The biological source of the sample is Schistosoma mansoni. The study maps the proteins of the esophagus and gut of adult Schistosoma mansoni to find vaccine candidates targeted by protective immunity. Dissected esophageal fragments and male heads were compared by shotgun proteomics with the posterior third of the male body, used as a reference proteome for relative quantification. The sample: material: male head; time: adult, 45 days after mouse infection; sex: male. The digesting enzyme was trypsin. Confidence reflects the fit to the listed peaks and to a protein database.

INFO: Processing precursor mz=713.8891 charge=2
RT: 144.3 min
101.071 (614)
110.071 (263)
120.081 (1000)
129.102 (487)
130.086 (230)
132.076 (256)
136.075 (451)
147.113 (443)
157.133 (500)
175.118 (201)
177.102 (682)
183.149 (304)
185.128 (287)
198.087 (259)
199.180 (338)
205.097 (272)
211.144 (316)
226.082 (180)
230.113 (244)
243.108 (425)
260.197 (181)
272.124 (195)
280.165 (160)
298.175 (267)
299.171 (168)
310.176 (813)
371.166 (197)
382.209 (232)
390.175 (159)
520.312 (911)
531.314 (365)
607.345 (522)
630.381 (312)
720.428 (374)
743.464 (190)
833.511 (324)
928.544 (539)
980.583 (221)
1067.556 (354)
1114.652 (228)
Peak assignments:
147.113: y1 +K
310.176: y2 +Y
520.312: y4 +PI
607.345: y5 +S
720.428: y6 +L
833.511: y7 +I
980.583: y8 +F
205.097: b2 +GF
129.102: y1-H2O
130.086: y1-NH3
177.102: a2
183.149: PI-CO internal
211.144: PI internal
243.108: NQ internal
280.165: LSP-H2O internal
298.175: LSP internal
390.175: FNQ internal
101.071: Q immonium
120.081: F immonium
136.075: Y immonium
Best hit: GFNQFILSPIYK - 0.99
PTMs: none
Calculated monoisotopic mass: 1425.7656 Da
Precursor error: -1.4 ppm
Bond coverage: 8 of 11
Source protein: Tr-type G domain-containing protein (A0A5K4F8X9)
Observed mass: 1425.764 Da
Order not fixed by the main ion series: G1-F2, N3-Q4, P9-I10
Probably co-isolated: ALQSVGQIVGDVLK, 2+, precursor 713.92. Ions: b2 185.128, y2 260.197, y5 531.314, y6 630.381, y7 743.464, y9 928.544, y11 1114.652